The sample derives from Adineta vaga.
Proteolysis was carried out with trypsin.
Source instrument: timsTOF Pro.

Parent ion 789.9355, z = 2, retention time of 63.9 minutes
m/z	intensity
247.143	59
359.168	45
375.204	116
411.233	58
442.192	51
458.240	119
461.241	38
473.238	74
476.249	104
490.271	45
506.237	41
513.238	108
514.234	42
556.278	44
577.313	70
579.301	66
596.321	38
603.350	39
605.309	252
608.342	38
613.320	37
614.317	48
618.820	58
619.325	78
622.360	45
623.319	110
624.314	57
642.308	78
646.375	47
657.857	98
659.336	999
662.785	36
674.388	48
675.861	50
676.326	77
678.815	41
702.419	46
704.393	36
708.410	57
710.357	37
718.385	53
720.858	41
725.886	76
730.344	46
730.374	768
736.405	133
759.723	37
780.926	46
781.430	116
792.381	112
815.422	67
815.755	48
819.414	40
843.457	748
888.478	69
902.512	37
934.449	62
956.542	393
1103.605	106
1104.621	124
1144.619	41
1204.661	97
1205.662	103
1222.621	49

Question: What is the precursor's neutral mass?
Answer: 1577.856 Da, from (m/z − 1.00728) × 2.

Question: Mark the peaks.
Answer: 247.143 -> b2 | 375.204 -> b3 | 442.192 -> int. PTEN | 458.240 -> b4-H2O | 461.241 -> y4 | 476.249 -> b4 | 605.309 -> b5-H2O | 623.319 -> b5 | 642.308 -> y6-NH3 | 657.857 -> y12-H2O(2+) | 659.336 -> y6 | 708.410 -> a6 | 718.385 -> b6-H2O | 730.374 -> y7 | 736.405 -> b6 | 780.926 -> parent-H2O(2+) | 843.457 -> y8 | 902.512 -> b8-H2O | 956.542 -> y9 | 1103.605 -> y10 | 1204.661 -> y11 | 1205.662 -> y11+i

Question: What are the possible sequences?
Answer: FVQTFILAPTENAK - high

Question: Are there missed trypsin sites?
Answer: Zero.

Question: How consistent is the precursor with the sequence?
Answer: Error +7.0 ppm vs. calculated m/z 789.9299.